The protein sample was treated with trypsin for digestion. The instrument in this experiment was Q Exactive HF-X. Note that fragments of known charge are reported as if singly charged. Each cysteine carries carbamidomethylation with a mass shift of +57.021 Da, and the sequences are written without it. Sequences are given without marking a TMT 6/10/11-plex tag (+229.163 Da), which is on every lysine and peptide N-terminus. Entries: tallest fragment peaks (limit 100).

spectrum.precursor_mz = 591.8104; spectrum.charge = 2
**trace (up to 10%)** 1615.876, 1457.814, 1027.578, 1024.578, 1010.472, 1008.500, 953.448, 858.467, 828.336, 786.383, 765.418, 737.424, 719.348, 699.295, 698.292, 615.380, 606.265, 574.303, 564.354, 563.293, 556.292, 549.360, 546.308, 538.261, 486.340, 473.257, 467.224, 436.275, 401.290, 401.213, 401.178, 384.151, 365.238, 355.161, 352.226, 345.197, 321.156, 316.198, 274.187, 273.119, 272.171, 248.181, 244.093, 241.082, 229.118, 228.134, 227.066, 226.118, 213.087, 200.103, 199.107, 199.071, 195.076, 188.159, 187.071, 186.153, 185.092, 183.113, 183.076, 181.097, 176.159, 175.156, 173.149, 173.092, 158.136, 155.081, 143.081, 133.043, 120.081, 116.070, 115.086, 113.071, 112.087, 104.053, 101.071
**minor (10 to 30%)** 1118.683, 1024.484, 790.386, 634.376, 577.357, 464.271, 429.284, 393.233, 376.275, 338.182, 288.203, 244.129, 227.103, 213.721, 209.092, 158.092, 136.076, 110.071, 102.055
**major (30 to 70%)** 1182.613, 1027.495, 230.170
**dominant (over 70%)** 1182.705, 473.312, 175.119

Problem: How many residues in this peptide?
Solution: Its length is 8 residues.

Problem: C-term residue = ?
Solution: Arginine, i.e. R.

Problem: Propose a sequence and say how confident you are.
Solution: YALGMQDR
Certainty: 99%

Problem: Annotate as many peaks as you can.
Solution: {"immonium Q": 101.071, "immonium M": 104.053, "immonium R-NH3": 112.087, "immonium Y": 136.076, "y1-NH3": 158.092, "y1": 175.119, "cleaved tag": 230.170, "y2-NH3": 273.119, "a1": 365.238, "b1": 393.233, "y3-NH3": 401.178, "a2": 436.275, "b2": 464.271, "a3": 549.360, "b3": 577.357, "y5": 606.265, "b4": 634.376, "y6": 719.348, "a5": 737.424, "b5": 765.418, "y7": 790.386, "b7": 1008.500, "parent": 1182.613}

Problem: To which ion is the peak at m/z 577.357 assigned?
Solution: For m/z 577.357, the assignment is b3: the first 3 residues (YAL), charge 1+.

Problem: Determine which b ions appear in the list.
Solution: b1, b2, b3, b4, b5 and b7.